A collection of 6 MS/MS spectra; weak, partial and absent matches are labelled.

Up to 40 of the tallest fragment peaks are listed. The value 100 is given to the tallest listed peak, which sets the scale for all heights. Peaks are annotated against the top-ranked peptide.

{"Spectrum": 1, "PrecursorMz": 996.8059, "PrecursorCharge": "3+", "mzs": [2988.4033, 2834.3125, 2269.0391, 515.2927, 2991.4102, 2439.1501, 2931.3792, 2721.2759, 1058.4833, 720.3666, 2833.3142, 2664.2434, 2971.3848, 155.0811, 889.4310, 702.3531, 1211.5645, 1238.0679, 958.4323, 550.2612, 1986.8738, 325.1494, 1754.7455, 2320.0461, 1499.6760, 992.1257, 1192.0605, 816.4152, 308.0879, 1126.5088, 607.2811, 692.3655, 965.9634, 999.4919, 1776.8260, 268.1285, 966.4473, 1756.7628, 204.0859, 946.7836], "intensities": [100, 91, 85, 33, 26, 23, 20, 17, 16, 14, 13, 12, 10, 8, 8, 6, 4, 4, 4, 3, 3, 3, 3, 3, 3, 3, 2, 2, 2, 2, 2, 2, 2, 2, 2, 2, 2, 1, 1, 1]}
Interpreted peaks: 515.2927 = y5, 1058.4833 = y11, 1499.6760 = y15, 2269.0391 = y24, 2439.1501 = y26 +GL, 2664.2434 = y28 +PQ, 2721.2759 = y29 +G, 2834.3125 = y30 +P(ox), 2931.3792 = y31 +P, 155.0811 = b2 +GP, 268.1285 = b3 +P(ox), 325.1494 = b4 +G, 550.2612 = b6 +PQ, 607.2811 = b7 +G, 720.3666 = b8 +L, 965.9634 = b21++, 1126.5088 = y24-NH3++, 1211.5645 = y26-NH3++, 702.3531 = b8-H2O, 2988.4033 = precursor
Best candidate: GPP(ox)GPQGLP(ox)GLAGTAGEP(ox)GRDGNP(ox)GSDGLP(ox)GR
Estimated confidence: 40%
Precursor neutral mass: 2987.396 Da

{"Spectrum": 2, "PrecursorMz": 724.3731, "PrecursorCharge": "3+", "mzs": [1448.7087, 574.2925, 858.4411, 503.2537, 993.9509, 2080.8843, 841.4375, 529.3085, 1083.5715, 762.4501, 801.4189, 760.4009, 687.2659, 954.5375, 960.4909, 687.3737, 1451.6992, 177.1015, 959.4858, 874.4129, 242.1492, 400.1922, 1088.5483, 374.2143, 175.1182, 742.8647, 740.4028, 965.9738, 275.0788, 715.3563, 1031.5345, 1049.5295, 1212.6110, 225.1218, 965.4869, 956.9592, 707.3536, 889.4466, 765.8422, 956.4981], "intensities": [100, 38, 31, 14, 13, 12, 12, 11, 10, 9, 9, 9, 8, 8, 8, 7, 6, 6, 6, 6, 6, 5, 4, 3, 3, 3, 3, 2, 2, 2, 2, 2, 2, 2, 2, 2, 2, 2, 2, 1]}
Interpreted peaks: 175.1182 = y1 +R, 374.2143 = y3 +QA, 503.2537 = y4 +E, 574.2925 = y5 +A, 687.3737 = y6 +L, 801.4189 = y7 +N, 858.4411 = y8 +G, 959.4858 = y9 +T, 1088.5483 = y10 +E, 965.4869 = y17++, 242.1492 = b2 +LQ, 740.4028 = b6, 841.4375 = b7 +T, 954.5375 = b8 +I, 1083.5715 = b9 +E, 1212.6110 = b10 +E, 742.8647 = b13++ +TGN, 707.3536 = y13-H2O++, 956.4981 = y17-H2O++, 956.9592 = y17-NH3++, 225.1218 = b2-NH3
Best candidate: LQNIRN(deam)TIEETGNLAEQAR
Estimated confidence: 65%
Close rivals: LQN(deam)IRNTIEETGNLAEQAR, 35%
The peaks do not settle the modification site.
Protein's organism: Homo sapiens
Precursor neutral mass: 2170.097 Da

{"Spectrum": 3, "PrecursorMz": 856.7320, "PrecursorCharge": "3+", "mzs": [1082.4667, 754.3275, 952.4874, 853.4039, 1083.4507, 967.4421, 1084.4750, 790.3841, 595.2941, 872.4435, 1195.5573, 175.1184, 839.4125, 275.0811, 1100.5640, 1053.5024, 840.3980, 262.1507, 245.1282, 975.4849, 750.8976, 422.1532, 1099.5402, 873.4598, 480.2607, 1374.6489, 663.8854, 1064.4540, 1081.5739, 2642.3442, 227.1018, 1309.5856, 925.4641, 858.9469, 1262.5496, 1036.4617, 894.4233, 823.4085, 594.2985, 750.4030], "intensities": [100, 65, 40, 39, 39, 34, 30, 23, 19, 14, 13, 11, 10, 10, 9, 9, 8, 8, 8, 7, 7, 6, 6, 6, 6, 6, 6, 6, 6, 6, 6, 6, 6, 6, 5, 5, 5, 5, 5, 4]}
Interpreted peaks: 175.1184 = y1 +R, 262.1507 = y2 +S, 480.2607 = y4 +FA, 594.2985 = y5 +N, 754.3275 = y6 +C(cam), 853.4039 = y7 +V, 967.4421 = y8 +N, 1082.4667 = y9 +N(deam), 1195.5573 = y10 +I, 1309.5856 = y11 +N, 595.2941 = b5, 839.4125 = b7 +PF, 952.4874 = b8 +L, 245.1282 = y2-NH3, 1064.4540 = y9-H2O, 1036.4617 = b17-NH3++, 275.0811 = int(C(cam)N)
Best candidate: KFSTMPFLFC(cam)NIN(deam)NVC(cam)NFASR
Estimated confidence: 98%
Calculated monoisotopic mass: 2567.1760 Da
Mass error: -0.7 ppm
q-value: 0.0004
Protein's organism: Homo sapiens
Precursor neutral mass: 2567.174 Da

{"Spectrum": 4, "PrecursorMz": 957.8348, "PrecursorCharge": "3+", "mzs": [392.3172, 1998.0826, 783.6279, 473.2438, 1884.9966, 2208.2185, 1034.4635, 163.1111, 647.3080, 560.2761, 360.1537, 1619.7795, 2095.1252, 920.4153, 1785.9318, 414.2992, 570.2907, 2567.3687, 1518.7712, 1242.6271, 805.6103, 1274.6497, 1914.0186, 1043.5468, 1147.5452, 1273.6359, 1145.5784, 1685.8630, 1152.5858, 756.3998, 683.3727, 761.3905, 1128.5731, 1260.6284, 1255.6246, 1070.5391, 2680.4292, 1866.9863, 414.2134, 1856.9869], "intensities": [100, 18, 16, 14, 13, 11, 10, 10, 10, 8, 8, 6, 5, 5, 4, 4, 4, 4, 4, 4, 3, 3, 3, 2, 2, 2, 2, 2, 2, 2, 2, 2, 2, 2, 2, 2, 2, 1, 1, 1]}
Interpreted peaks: 473.2438 = y4, 560.2761 = y5 +S, 647.3080 = y6 +S, 920.4153 = y8 +C(cam)L, 1034.4635 = y9 +N, 1147.5452 = y10 +L, 1260.6284 = y11 +L, 1619.7795 = y14 +PFD, 1242.6271 = y11-H2O, 360.1537 = int(PFD), 570.2907 = int(PLPFD), 683.3727 = int(PLPFDL)
Best candidate: STEKPSTVVLPLPFDLLNC(cam)LSSPSNR
Estimated confidence: 90%
Calculated monoisotopic mass: 2870.4848 Da
Mass error: -0.8 ppm
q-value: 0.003
Protein's organism: Homo sapiens
Precursor neutral mass: 2870.483 Da
Peptide ends: one end was not made by the enzyme

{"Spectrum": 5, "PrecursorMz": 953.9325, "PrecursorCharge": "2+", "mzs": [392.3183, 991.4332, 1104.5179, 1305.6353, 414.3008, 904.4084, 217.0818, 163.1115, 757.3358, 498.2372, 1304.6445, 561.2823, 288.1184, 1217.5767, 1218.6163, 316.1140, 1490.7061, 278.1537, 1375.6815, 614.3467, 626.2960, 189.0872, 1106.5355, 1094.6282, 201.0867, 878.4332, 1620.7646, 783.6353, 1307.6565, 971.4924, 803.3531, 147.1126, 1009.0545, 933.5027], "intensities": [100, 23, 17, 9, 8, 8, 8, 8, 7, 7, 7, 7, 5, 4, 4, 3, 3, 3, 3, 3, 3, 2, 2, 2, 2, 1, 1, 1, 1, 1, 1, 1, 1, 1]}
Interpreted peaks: 147.1126 = y1 +K, 278.1537 = y2 +M, 498.2372 = y4 +GY, 626.2960 = y5 +Q, 757.3358 = y6 +M, 904.4084 = y7 +F, 991.4332 = y8 +S, 1104.5179 = y9 +L, 1304.6445 = y11 +SL, 1375.6815 = y12 +A, 1490.7061 = y13 +D, 217.0818 = b2 +SE, 288.1184 = b3 +A, 803.3531 = b8, 189.0872 = a2, 316.1140 = int(AED)
Best candidate: SEAEDASLLSFMQGYMK
Estimated confidence: 99%
Calculated monoisotopic mass: 1905.8489 Da
Mass error: +0.8 ppm
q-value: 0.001
Protein's organism: Homo sapiens
Precursor neutral mass: 1905.850 Da
Peptide ends: one end was not made by the enzyme

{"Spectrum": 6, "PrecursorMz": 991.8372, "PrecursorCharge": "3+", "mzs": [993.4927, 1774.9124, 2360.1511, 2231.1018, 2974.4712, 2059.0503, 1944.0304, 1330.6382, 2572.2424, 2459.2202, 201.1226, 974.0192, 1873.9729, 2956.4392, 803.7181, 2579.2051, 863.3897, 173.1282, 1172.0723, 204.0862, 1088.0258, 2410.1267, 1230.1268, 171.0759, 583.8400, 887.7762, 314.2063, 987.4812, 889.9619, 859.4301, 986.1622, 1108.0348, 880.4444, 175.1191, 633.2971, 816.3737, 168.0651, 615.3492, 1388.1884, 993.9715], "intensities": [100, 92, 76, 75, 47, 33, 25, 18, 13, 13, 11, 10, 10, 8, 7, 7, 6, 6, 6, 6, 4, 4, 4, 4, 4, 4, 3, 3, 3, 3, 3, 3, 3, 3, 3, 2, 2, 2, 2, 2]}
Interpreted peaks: 175.1191 = y1 +R, 583.8400 = y10++, 1774.9124 = y15, 1873.9729 = y16 +V, 2059.0503 = y18 +NA, 2231.1018 = y20 +GD, 2360.1511 = y21 +E, 2459.2202 = y22 +V, 1230.1268 = y22++, 1330.6382 = y24++ +SN, 201.1226 = b2 +SL, 314.2063 = b3 +L, 1088.0258 = b20++, 1172.0723 = y21-NH3++, 173.1282 = a2, 986.1622 = precursor-NH3+++
Best candidate: SLLSNVEGDNAVPMQHN(deam)NRPTQPLKGR
Estimated confidence: 70%
Close rivals: SLLSNVEGDNAVPMQ(deam)HNNRPTQPLKGR, 10%; SLLSNVEGDNAVPMQHNN(deam)RPTQPLKGR, 5%
The peaks do not settle the modification site.
Protein's organism: Homo sapiens
Precursor neutral mass: 2972.490 Da

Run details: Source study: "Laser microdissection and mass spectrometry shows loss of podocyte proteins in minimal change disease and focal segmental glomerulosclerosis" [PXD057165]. The sample was obtained from Homo sapiens. Observational proteomic study comparing podocyte proteins in laser-microdissected glomeruli from kidney biopsies of adults with minimal change disease and primary focal segmental glomerulosclerosis against membranous nephropathy (proteinuric control) and time-zero kidney transplant biopsies (nonproteinuric control). Each case was processed and analysed separately by label-free LC-MS/MS. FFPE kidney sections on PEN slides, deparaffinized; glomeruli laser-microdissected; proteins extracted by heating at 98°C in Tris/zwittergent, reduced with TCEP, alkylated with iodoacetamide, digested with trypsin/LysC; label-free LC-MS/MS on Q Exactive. Digestion of the proteins employed trypsin. What were the spectra measured on? Q Exactive.